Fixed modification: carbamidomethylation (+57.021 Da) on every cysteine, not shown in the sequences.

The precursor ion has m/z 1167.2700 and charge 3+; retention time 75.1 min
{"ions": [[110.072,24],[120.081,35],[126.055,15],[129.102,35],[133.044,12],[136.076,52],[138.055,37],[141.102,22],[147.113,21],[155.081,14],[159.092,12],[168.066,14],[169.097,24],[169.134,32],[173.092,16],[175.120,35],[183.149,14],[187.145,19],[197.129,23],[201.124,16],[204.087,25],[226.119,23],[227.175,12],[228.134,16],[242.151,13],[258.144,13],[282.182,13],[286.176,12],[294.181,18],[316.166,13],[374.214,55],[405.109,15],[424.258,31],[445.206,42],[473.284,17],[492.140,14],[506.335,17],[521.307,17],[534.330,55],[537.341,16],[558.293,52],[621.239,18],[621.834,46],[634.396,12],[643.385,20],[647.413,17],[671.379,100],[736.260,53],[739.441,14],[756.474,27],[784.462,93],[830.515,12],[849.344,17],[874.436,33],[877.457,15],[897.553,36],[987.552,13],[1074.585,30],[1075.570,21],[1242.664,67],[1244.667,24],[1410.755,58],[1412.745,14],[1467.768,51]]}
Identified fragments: y1 +R = 175.120; y3 +AQ = 374.214; y4 +V = 473.284; y8 = 987.552; y9 +S = 1074.585; y11 +PA = 1242.664; y11^2 = 621.834; y13 +PA = 1410.755; y14 +G = 1467.768; b3 +LPA = 282.182; b5 +FE = 558.293; b6 +L = 671.379; b7 +L = 784.462; b8 +I = 897.553; a2 = 183.149; a6 = 643.385; int(PA-28) = 141.102; int(GP) = 155.081; int(PA) = 169.097; int(LS) = 201.124; int(GPA) = 226.119; int(LL) = 227.175; int(QL) = 242.151; int(SLG) = 258.144; int(PAF) = 316.166; int(CED) = 405.109; int(PAFE) = 445.206; int(SCED) = 492.140; int(PFSCE) = 621.239; int(PFSCED) = 736.260; immonium F = 120.081; immonium C(cam) = 133.044
Leading candidate: LPAFELLIPFSCEDLSSLGPAPASLCQLVAQR [fairly confident]
Elemental formula: C157H251N39O47S2 | Calculated monoisotopic mass: 3498.7891 Da | Precursor error: -0.3 ppm | Explained intensity: 59% | Backbone bonds with an ion: 13 of 31 | Protein match: NLR family member X1 (NLRX1, Q86UT6) | Residues: 188-219 | Taxon: Homo sapiens | Neutral mass: 3498.788 Da | Order not shown by the fragments: L1-A3, F4-E5, P9-L18, P20-A21, P22-A23, L25-L28, A30-Q31

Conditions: The sample was prepared from Homo sapiens. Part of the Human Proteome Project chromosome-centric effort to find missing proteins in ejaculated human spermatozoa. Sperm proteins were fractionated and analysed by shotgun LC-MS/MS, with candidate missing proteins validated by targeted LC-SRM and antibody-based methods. Sample conditions: material: ejaculated spermatozoa. Proteins were proteolysed with trypsin. Fragmentation technique: HCD.